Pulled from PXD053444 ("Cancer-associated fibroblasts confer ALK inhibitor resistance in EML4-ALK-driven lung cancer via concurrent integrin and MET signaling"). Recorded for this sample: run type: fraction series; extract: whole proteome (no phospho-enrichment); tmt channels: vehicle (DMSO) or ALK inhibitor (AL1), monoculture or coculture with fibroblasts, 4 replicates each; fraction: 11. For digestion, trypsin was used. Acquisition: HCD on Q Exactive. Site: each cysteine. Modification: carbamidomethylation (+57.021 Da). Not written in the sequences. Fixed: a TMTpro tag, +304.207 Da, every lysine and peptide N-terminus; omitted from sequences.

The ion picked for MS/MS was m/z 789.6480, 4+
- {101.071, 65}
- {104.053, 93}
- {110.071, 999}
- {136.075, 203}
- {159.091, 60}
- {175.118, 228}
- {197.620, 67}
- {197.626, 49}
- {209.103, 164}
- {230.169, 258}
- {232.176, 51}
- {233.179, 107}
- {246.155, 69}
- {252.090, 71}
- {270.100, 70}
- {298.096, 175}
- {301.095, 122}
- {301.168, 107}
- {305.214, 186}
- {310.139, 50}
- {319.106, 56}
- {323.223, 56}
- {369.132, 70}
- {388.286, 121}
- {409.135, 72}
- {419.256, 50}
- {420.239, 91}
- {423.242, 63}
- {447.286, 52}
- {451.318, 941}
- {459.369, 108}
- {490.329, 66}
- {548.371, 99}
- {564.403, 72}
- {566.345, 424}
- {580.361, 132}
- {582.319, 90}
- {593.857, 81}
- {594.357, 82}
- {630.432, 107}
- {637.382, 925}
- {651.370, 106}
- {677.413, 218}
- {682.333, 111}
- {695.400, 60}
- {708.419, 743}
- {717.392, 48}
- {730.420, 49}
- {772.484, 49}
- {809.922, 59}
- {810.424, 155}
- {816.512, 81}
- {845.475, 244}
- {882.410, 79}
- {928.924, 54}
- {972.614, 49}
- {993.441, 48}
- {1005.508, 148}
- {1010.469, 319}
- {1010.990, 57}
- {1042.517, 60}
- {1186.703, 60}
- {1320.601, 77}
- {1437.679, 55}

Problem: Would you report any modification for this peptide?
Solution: None to report.

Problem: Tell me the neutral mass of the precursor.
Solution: 3154.563 Da, calculated as (m/z − 1.00728) × 4.

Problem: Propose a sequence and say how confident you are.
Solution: DRVAILVDDMADTCGTICHAADK (very strong, 99%)

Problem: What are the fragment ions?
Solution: 451.318 [y1]; 566.345 [y2]; 637.382 [y3]; 708.419 [y4]; 845.475 [y5]; 423.242 [y5(2+)]; 1005.508 [y6]; 420.239 [b1]; 972.614 [b6]; 1186.703 [b8]; 593.857 [b8(2+)]; 651.370 [b9(2+)]; 809.922 [b12(2+)]; 1010.990 [b16-17(2+)]; 209.103 [internal HA]; 270.100 [internal CH-28]; 298.096 [internal CH]; 301.095 [internal TCG-18]; 319.106 [internal TCG]; 369.132 [internal CHA]; 104.053 [imm. M]; 110.071 [imm. H]; 305.214 [whole tag]; 594.357 [b8(2+) M+1]
Looks chimeric with: NYITMDELRRELPPDQAEYCIAR, charge 4, m/z 790.15; its peaks: 175.118 [y1]; 246.155 [y2]; 582.319 [b2]; 682.333 [y5]; 695.400 [b3]; 882.410 [y7]; 1010.469 [y8]; 1042.517 [b6]